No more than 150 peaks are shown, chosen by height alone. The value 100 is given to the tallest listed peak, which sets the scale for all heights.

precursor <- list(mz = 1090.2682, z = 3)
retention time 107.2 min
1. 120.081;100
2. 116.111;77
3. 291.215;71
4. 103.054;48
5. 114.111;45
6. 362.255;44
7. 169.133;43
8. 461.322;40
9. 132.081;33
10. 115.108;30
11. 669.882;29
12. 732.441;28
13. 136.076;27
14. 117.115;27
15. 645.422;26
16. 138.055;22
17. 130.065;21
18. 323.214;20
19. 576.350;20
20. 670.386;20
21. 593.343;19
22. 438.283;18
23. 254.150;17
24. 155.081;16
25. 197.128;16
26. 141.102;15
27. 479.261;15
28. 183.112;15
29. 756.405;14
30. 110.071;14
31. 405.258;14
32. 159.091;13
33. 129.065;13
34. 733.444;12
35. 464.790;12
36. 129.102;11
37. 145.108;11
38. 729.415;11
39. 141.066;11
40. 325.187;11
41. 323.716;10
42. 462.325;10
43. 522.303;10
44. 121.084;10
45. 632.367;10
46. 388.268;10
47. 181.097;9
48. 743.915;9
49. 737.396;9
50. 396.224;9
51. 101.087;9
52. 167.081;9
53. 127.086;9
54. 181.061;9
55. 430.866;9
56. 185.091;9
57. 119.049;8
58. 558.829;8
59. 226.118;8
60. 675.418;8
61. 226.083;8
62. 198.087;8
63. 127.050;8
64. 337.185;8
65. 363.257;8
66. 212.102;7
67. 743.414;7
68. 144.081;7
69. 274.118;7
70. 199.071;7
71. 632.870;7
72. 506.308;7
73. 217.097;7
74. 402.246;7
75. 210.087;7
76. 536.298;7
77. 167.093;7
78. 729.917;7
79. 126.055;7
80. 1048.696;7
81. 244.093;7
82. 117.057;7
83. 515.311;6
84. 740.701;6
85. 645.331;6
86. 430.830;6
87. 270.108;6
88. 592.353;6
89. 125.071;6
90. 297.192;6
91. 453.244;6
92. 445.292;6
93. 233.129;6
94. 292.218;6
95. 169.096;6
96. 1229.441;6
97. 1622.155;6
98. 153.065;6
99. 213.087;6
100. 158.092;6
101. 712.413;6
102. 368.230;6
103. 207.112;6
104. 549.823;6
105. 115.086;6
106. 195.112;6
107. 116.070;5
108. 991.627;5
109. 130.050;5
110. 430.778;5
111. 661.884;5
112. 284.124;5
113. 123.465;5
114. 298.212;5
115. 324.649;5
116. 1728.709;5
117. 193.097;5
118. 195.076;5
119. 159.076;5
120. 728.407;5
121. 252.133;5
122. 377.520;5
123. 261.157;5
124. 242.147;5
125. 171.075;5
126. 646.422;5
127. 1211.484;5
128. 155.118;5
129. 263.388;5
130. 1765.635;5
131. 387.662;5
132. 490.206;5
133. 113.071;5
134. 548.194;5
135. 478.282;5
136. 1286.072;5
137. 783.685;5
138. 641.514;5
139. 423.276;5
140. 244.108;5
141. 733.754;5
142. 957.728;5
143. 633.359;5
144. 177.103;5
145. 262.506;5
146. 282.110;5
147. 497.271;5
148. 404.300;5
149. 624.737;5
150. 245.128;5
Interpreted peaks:
reporter: 114.111
reporter: 115.108
reporter: 116.111
reporter: 117.115
immonium F: 120.081
immonium F 13C: 121.084
cleaved tag: 145.108
int PVG: 254.150
y1: 291.215
y1 13C: 292.218
b3 2+: 323.214
b3 2+ 13C: 323.716
int PVGA: 325.187
y2: 362.255
y2 13C: 363.257
int PVGAA: 396.224
b5 2+: 423.276
y3: 461.322
y3 13C: 462.325
b6-H2O 2+: 464.790
int PVGAAT: 497.271
b7-H2O 2+: 515.311
b8-H2O 2+: 558.829
y4: 576.350
b9-H2O 2+: 632.367
b9-H2O 2+ 13C: 632.870
b3: 645.422
b3 13C: 646.422
b10 2+: 669.882
b10 2+ 13C: 670.386
y5: 675.418
b11 2+: 743.414
b11 2+ 13C: 743.915
Proposed peptide: (itraq4)-K(itraq4)LDSLTTSFGFPVGAATLVDEVGVDVAK(itraq4) [0.90]
Modified residues: an iTRAQ 4-plex tag on the N-terminus, an iTRAQ 4-plex tag on K1 and an iTRAQ 4-plex tag on K28 | Chemical formula: C140[13C]9H242N33[15N]3O45 | Precursor mass error: -4.3 ppm | Share of listed intensity explained: 41% | Bonds covered: 9 of 27 | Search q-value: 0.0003 | Protein: Trifunctional enzyme subunit alpha, mitochondrial (HADHA, P40939) | Protein's organism: Homo sapiens | Precursor neutral mass: 3267.783 Da | Residues whose order the peaks leave open: K1-D3, S4-L5, T6-G10, P12-G23

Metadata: Sample from Homo sapiens. Sample conditions: material: brain vessel tissue; groups in itraq mix: control and three intracranial aneurysm subgroups (pooled). Protein cleavage by trypsin. Instrument = LTQ Orbitrap; fragmentation = HCD.